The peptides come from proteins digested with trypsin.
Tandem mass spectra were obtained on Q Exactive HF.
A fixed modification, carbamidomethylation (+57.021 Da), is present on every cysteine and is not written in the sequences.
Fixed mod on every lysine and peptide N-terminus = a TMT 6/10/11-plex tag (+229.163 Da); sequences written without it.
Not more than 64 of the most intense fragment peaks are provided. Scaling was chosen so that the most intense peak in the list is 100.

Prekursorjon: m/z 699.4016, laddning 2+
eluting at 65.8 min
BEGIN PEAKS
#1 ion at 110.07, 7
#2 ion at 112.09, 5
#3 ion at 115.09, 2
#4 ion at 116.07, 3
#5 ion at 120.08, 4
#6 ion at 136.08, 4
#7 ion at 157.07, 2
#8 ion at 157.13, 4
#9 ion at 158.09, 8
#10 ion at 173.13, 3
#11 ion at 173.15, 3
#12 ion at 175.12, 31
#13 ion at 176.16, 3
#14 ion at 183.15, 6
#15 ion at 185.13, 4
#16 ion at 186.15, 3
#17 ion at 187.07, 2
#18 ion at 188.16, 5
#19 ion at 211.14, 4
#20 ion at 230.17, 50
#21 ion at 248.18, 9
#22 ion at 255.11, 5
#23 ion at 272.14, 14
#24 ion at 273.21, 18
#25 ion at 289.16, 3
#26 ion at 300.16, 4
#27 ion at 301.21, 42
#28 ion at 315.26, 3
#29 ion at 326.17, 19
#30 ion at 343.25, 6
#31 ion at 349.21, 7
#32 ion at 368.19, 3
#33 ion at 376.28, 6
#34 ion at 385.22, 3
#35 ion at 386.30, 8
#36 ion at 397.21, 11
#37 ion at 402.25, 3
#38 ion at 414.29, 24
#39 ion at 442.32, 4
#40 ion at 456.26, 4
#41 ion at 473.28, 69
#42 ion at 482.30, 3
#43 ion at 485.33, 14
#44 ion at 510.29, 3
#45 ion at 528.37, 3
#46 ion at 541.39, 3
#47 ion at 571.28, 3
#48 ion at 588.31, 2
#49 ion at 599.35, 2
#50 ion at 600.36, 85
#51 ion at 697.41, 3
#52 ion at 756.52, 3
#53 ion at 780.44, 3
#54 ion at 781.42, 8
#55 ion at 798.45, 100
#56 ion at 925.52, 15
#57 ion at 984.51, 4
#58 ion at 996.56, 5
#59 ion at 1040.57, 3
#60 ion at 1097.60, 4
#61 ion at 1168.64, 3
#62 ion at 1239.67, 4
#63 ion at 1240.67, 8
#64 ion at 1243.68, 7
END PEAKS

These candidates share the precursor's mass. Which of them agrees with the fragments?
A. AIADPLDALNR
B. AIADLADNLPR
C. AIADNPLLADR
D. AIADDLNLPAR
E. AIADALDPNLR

A (AIADPLDALNR).

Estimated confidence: 99%
Identified fragments: y1 at 175.12; y2 at 289.16; y3 at 402.25; y4 at 473.28; y5 at 588.31; y7 at 798.45; y9 at 984.51; y10 at 1097.60; b1 at 301.21; b2 at 414.29; b3 at 485.33; b4 at 600.36; b5 at 697.41; b7 at 925.52; b8 at 996.56; y1-17 at 158.09; y2-17 at 272.14; y3-17 at 385.22; y4-17 at 456.26; y5-17 at 571.28; y7-18 at 780.44; y7-17 at 781.42; a1 at 273.21; a2 at 386.30; int IA-28 at 157.13; int PL-28 at 183.15; int IA at 185.13; int AD at 187.07; int PL at 211.14; int IAD at 300.16; int DPL at 326.17; int IADP at 397.21; int PLDAL at 510.29; R-17 immonium at 112.09; tag ion at 230.17